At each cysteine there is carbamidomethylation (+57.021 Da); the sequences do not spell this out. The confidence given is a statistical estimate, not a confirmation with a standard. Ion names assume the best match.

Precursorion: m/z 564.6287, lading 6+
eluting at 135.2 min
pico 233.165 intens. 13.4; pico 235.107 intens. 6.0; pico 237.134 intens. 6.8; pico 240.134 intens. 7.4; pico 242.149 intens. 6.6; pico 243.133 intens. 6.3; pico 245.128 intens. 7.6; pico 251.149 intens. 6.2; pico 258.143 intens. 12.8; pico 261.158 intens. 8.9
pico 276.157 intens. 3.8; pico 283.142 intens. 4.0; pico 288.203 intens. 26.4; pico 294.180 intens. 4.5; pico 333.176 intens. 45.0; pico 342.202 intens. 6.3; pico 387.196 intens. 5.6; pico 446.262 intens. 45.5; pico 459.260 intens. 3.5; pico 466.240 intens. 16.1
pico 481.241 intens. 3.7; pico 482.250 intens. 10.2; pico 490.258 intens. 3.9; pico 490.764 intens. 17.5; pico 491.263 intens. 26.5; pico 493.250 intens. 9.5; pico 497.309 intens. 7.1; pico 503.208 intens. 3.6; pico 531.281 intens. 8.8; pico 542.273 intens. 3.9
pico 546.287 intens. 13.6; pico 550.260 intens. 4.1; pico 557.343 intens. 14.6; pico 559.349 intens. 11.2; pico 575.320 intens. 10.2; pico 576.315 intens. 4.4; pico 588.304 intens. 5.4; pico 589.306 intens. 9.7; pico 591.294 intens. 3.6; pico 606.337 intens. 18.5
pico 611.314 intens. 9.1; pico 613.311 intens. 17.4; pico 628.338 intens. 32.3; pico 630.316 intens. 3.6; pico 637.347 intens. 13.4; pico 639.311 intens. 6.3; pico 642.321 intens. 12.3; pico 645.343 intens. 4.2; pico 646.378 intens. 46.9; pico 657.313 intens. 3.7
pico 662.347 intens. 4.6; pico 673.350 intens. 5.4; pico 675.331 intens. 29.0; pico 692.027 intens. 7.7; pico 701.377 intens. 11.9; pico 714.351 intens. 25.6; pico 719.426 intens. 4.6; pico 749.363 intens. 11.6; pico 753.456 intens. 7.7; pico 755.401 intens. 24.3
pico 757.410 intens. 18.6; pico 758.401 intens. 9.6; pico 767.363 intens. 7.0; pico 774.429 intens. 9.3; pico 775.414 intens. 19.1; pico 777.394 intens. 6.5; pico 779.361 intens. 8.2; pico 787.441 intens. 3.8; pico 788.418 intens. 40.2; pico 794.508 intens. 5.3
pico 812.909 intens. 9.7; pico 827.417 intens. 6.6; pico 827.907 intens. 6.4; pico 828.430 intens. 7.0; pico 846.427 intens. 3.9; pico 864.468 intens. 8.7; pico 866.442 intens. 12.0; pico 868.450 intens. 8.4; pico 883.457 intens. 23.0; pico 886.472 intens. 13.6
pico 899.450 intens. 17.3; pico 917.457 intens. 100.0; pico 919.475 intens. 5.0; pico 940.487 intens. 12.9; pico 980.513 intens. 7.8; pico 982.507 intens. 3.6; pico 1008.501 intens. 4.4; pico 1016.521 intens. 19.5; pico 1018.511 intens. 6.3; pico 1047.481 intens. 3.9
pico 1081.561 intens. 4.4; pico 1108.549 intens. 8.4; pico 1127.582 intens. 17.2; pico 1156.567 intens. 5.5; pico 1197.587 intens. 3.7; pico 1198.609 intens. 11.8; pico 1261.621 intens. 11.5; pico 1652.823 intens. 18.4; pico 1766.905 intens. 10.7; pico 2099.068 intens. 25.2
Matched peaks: y2 (276.157); y3 (333.176); y4 (446.262); y5 (559.349); y6 (646.378); y7 (774.429); b6 (606.337); b7 (719.426); b15 (1652.823); b16++ (883.457); b16+++ (589.306); b18++ (1008.501); y2-H2O (258.143); y7-NH3 (757.410); y8-H2O (919.475); b5-H2O++ (245.128); b14-H2O++ (749.363); b19-H2O (2099.068); HTLE internal (481.241); LNQH internal (493.250)
Suggested sequence: IAANHVLLNQHCSGHLIHTLESYQSLLGEK
Confidence: 90%
Mods: only the fixed ones
Precursor mass error: +1.0 ppm
Intensity explained: 27%

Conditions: The sample is from Schistosoma mansoni. Sample conditions: material: male posterior third (back end); time: adult, 45 days after mouse infection; sex: male. The proteins had been digested by trypsin.